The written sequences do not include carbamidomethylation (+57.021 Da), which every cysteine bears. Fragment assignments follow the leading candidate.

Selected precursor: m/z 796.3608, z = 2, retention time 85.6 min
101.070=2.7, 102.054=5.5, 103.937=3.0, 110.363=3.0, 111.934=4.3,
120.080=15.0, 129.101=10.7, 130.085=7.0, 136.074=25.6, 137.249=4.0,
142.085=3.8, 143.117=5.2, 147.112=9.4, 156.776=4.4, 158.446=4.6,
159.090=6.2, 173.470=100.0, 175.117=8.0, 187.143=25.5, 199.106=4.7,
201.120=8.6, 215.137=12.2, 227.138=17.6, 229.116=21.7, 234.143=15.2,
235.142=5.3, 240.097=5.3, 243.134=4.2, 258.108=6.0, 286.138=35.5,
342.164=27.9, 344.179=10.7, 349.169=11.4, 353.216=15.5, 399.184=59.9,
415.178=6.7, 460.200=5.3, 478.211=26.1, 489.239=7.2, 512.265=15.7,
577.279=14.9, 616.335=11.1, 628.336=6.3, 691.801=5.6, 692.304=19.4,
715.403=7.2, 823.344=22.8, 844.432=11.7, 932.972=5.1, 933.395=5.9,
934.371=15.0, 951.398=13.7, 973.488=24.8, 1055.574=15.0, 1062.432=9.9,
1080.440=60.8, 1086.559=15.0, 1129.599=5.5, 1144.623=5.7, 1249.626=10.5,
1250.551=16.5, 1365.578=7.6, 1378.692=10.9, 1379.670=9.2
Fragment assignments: 101.070 = Q immonium | 102.054 = E immonium | 129.101 = y1-H2O | 130.085 = y1-NH3 | 147.112 = y1 | 201.120 = internal-LD-CO | 215.137 = internal-IE-CO | 227.138 = b2 | 229.116 = internal-LD | 234.143 = y2 | 240.097 = internal-EQ-H2O | 243.134 = internal-IE | 258.108 = internal-EQ | 286.138 = internal-LDG | 342.164 = b3 | 349.169 = y3 | 399.184 = b4 | 415.178 = internal-DGIE | 460.200 = y4-H2O | 478.211 = y4 | 512.265 = b5 | 577.279 = y5 | 692.304 = y6 | 823.344 = y7 | 933.395 = y8-H2O | 934.371 = y8-NH3 | 951.398 = y8 | 1062.432 = y9-H2O | 1080.440 = y9 | 1250.551 = y11 | 1365.578 = y12
Peptide matches:
#1 [Acetyl]-ALDGIEQMDVEDSK, 0.99
Modifications: acetylation on the N-terminus; Molecular formula: C65H106N16O28S; Explained intensity: 56%; Cleavages seen: 12 of 13; From protein: 26S proteasome regulatory subunit 8 (H4Q32_016820, A0ABQ8M729); Position in protein: 2-15; Organism: Labeo rohita; Observed mass: 1590.707 Da; Stretches of unproven order: A1-L2

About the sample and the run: Sample from Labeo rohita. Sample details: material: intestine tissue; treatment: vehicle (PBS injection); time: 48 hours post infection. Enzymatic digestion was performed using trypsin. Spectra were acquired by HCD fragmentation; the instrument was Orbitrap Fusion.